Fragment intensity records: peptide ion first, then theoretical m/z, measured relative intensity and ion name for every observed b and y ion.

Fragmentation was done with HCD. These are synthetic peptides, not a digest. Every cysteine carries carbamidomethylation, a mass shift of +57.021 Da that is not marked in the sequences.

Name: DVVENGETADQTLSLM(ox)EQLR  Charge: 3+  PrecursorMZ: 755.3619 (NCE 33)
175.12:511 (y1),
215.10:886 (b2),
288.20:203 (y2),
314.17:294 (b3),
416.26:170 (y3),
443.21:91 (b4),
545.30:249 (y4),
692.34:480 (y5),
743.32:68 (b7),
805.42:277 (y6),
892.46:999 (y7),
1005.54:328 (y8),
1106.59:275 (y9),
1234.65:63 (y10),
1349.67:106 (y11),
1420.71:91 (y12)

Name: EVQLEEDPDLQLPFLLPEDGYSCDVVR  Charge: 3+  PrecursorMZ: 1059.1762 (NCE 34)
175.12:141 (y1),
229.12:33 (b2),
274.19:29 (y2),
357.18:119 (b3),
373.26:90 (y3),
470.26:48 (b4),
599.30:59 (b5),
648.31:21 (y5),
648.78:104 (y11^2),
728.35:51 (b6),
735.35:67 (y6),
843.37:55 (b7),
898.41:39 (y7),
940.43:46 (b8),
955.43:242 (y8),
1055.45:54 (b9),
1070.46:134 (y9),
1168.54:42 (b10),
1199.50:78 (y10),
1296.55:999 (y11),
1409.64:154 (y12),
1522.72:29 (y13),
1523.74:29 (y26^2),
1766.84:73 (y15)

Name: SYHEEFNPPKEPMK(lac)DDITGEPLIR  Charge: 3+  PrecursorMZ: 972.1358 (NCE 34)
175.12:382 (y1),
288.20:60 (y2),
388.16:654 (b3),
498.34:813 (y4),
517.20:439 (b4),
627.38:90 (y5),
646.25:498 (b5),
679.80:56 (b11^2),
684.40:388 (y6),
778.90:222 (y13^2),
785.45:759 (y7),
793.32:329 (b6),
898.54:466 (y8),
907.36:693 (b7),
907.47:61 (y15^2),
956.00:163 (y16^2),
1004.41:76 (b8),
1004.52:999 (y17^2),
1013.56:399 (y9),
1061.55:95 (y18^2),
1101.46:35 (b9),
1128.59:758 (y10),
1135.08:51 (y19^2),
1199.60:29 (y20^2),
1229.56:37 (b10),
1264.12:72 (y21^2),
1328.71:323 (y11),
1358.60:59 (b11),
1459.75:145 (y12),
1556.80:838 (y13),
1685.84:152 (y14),
1813.94:35 (y15),
1910.99:74 (y16)

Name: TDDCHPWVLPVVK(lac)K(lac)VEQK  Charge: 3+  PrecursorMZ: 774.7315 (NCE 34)
147.11:460 (y1),
217.08:164 (b2),
275.17:228 (y2),
404.21:229 (y3),
452.26:60 (y6^2),
501.80:92 (y7^2),
503.28:439 (y4),
599.86:357 (y9^2),
703.40:846 (y5),
903.51:850 (y6),
1002.58:999 (y7),
1101.65:293 (y8),
1198.70:709 (y9),
1311.79:50 (y10)

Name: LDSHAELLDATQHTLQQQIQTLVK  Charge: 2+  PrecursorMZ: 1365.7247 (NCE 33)
524.25:648 (b5),
653.29:999 (b6),
766.37:989 (b7),
879.46:573 (b8),
994.48:776 (b9)

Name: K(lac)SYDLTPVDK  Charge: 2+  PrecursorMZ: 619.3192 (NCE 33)
147.11:149 (y1),
262.14:287 (y2),
288.16:222 (b2),
361.21:47 (y3),
451.22:112 (b3),
458.26:999 (y4),
546.27:11 (b9^2),
559.31:190 (y5),
566.25:91 (b4),
672.39:130 (y6),
679.33:15 (b5),
780.38:22 (b6),
787.42:207 (y7),
877.43:11 (b7),
950.48:415 (y8),
1037.52:394 (y9),
1091.53:35 (b9)

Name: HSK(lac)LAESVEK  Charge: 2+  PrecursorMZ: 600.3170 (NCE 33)
147.11:762 (y1),
225.10:719 (b2),
276.16:612 (y2),
305.17:78 (b5^2),
369.69:84 (b6^2),
375.22:149 (y3),
388.21:77 (y7^2),
413.21:124 (b7^2),
425.21:339 (b3),
462.26:450 (y4),
538.30:378 (b4),
609.34:309 (b5),
662.34:343 (y6),
738.38:428 (b6),
775.42:323 (y7),
825.41:559 (b7),
924.48:230 (b8),
975.54:524 (y8),
1053.52:320 (b9),
1062.57:999 (y9)